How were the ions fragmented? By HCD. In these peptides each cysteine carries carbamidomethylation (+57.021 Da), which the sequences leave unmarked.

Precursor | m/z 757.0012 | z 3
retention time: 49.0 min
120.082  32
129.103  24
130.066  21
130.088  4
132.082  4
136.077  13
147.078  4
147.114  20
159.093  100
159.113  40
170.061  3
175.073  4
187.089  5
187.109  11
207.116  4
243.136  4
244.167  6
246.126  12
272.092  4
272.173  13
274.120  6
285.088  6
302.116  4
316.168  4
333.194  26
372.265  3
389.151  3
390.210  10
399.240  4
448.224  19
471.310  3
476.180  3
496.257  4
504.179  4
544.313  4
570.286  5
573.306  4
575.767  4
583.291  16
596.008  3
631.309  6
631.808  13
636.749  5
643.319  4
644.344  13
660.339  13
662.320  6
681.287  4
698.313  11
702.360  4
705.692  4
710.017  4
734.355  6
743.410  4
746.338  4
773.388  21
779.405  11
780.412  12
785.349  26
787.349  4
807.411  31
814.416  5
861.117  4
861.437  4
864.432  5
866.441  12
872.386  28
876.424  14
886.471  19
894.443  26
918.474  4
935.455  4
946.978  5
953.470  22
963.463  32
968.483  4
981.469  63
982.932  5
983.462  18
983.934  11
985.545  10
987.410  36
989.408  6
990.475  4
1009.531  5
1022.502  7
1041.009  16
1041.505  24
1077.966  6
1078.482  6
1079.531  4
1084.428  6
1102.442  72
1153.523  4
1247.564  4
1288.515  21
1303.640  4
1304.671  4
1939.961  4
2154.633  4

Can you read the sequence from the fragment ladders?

Precursor (3+) at m/z 757.0012: neutral mass 2267.982 Da.

y series, reading in from the C-terminus, initial value water plus a proton (19.018):
y1 147.114: +128.096 = K
y2 333.194: +186.080 = W
y3 496.257: +163.063 = Y
y4 583.291: +87.034 = S
y5 698.313: +115.022 = D
y6 785.349: +87.036 = S
y7 872.386: +87.037 = S
y8 987.410: +115.024 = D
y9 1102.442: +115.032 = D
y10 1288.515: +186.073 = W
From the final y ion to the whole peptide (MH+): 980.47 = an unresolved gap

b-ion ladder, read starting at the N-terminus, from a single proton (1.007):
b2 243.136: +242.129 = a gap consistent with E + L/I, or K + N
b3 399.240: +156.104 = R
b5 573.306: +174.066 = maybe S + S
b6 660.339: +87.033 = S
b7 807.411: +147.072 = F
b8 894.443: +87.032 = S
b9 981.469: +87.026 = S

Putting the steps together: {242.129}R{174.066}SFSSWDDSSDSYWK. This is not a full sequence.

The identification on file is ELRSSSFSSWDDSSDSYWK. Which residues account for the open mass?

242.129 = EL (calculated 242.127)
174.066 = SS (calculated 174.064)
Its calculated mass is 2267.961 Da, and the precursor gives 2267.982.

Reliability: 0.99
Marked peaks: 159.093 [W immonium] | 1102.442 [y9+] | 981.469 [b9+] | 987.410 [y8+] | 963.463 [b9-H2O+] | 120.082 [F immonium] | 807.411 [b7+] | 872.386 [y7+] | 894.443 [b8+] | 333.194 [y2+] | 785.349 [y6+] | 129.103 [y1-H2O+] | 953.470 [a9+] | 1288.515 [y10+] | 147.114 [y1+] | 583.291 [y4+] | 876.424 [b8-H2O+] | 660.339 [b6+] | 136.077 [Y immonium] | 246.126 [internal SW-CO] | 866.441 [a8+] | 779.405 [a7+] | 698.313 [y5+] | 274.120 [internal SW] | 1084.428 [y9-H2O+] | 681.287 [y5-NH3+] | 496.257 [y3+] | 147.078 [internal SS-CO] | 643.319 [b6-NH3+] | 302.116 [internal WD] | 504.179 [internal SWDD] | 573.306 [b5+] | 316.168 [y2-NH3+] | 130.088 [y1-NH3+] | 175.073 [internal SS] | 575.767 [b10-NH3++] | 243.136 [b2+] | 399.240 [b3+] | 476.180 [internal SSWD] | 389.151 [internal SWD]